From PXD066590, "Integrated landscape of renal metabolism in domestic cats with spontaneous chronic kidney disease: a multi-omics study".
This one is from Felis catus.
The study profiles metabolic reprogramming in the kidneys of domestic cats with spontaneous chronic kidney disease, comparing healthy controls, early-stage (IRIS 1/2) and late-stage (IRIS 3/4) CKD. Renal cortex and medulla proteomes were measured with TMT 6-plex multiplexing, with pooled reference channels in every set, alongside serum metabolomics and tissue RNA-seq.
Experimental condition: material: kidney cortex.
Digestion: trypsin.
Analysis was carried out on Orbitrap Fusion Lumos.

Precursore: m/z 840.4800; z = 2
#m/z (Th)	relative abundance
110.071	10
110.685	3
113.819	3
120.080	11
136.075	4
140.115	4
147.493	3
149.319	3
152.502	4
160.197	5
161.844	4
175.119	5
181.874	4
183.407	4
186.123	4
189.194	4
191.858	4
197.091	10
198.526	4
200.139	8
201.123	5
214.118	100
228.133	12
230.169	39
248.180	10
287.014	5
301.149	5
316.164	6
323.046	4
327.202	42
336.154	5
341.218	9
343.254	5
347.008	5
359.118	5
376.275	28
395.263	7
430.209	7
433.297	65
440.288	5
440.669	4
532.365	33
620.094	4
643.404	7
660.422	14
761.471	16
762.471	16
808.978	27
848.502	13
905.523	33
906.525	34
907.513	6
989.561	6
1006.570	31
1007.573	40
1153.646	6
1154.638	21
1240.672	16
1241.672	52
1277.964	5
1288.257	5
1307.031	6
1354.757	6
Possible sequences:
* VNLLSFTGSTQVGK(tmt) - 99%
Modifications: a TMT 6/10/11-plex tag on K14; Error: -0.1 ppm; Explained intensity: 62%; Organism: Felis catus; Neutral mass: 1678.945 Da; Order not fixed by the main ion series: V1-N2
What each peak is:
imm(F) 120.080
a2 186.123
b2-NH3 197.091
internal NL-CO 200.139
internal LS 201.123
b2 214.118
internal NL 228.133
intact tag 230.169
b3 327.202
internal SFT 336.154
internal NLL 341.218
y1 376.275
y2 433.297
b4 440.288
y3 532.365
y4 660.422
y5 761.471
y6 848.502
y7 905.523
y7 isotope 906.525
y8 1006.570
y9 1153.646
y10 1240.672